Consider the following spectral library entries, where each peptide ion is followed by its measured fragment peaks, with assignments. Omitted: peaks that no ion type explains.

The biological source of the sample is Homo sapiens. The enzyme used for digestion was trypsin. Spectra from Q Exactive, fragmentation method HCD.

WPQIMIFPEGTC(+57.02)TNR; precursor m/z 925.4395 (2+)
158.092 9 y1-NH3
159.091 45 immonium W
175.119 37 y1
256.145 10 a2
272.136 8 y2-NH3
284.140 14 b2
289.161 7 y2
339.201 75 int. PQI
390.208 7 y3
395.172 16 b3-NH3
412.198 32 b3
470.241 28 int. PQIM
708.306 40 y6
916.388 11 y8-H2O
917.378 12 y8-NH3
934.403 100 y8
1081.469 62 y9
1124.562 12 b9-H2O
1194.552 38 y10
1325.592 68 y11
1438.691 24 y12
1566.763 14 y13
Match probability: 0.99